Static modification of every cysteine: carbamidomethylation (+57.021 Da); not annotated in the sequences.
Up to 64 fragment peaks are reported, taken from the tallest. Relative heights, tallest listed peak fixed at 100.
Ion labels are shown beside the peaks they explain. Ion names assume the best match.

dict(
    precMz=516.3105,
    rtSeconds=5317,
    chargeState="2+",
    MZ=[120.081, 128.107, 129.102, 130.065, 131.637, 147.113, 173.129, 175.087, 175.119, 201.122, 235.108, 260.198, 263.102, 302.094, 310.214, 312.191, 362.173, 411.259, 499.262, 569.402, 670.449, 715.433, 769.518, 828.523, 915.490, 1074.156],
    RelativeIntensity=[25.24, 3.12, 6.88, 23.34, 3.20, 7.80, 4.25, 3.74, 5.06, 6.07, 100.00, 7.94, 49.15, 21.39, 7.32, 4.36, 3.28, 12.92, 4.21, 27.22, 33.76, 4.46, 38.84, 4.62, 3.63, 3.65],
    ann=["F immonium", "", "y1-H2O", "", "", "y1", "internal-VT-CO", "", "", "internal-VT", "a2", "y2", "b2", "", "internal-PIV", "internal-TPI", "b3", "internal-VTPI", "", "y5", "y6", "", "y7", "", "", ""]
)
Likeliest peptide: DFVTPIVIK - secure, 99%
Elemental formula: C50H82N10O13
Error: +0.2 ppm
Matched intensity: 81%
Cleavages seen: 5 of 8
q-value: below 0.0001
Measured neutral mass: 1030.606 Da
Order not fixed by the main ion series: D1-F2, P5-V7

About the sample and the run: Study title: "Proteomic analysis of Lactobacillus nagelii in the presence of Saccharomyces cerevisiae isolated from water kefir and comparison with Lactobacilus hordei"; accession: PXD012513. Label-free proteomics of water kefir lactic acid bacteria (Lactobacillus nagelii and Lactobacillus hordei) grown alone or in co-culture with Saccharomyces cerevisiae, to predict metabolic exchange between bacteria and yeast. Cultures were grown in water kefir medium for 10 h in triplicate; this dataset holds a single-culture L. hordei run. The sample: organism: Liquorilactobacillus hordei; strain: TMW 1.1822; material: whole culture cells; treatment: none (single culture); time: 10 hour; medium: water kefir medium. The proteins were cleaved with trypsin. The peptide ions were fragmented by HCD; the mass spectrometer was Q Exactive HF.